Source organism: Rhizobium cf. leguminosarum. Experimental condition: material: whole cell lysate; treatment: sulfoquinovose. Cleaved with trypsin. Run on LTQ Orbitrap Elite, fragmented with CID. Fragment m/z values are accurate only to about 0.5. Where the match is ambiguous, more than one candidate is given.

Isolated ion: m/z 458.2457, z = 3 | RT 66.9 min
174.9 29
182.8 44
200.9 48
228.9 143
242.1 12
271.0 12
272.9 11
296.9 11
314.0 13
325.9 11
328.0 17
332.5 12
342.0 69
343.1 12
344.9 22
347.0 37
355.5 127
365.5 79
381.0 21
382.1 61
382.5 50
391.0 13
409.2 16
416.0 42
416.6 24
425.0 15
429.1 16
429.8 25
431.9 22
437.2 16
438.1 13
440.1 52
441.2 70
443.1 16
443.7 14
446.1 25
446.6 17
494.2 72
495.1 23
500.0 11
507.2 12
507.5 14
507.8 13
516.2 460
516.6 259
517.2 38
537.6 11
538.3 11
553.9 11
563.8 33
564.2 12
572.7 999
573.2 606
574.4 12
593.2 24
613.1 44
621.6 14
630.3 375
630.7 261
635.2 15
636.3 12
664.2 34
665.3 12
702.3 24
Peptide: IDILSTHVFGDR
Certainty: 0.50
Competing matches: LDILSTHVFGDR [0.50]
These differ only by I and L, which have the same mass.
Observed mass: 1371.715 Da
Peak identities (first sequence):
mz,ion
174.9,y1+
228.9,b2+
342.0,b3+
347.0,y3+
365.5,y6++
416.0,y7++
440.1,b8++
494.2,y4+
495.1,y4+ isotope
516.2,y9++
572.7,y10++
593.2,y5+
630.3,y11++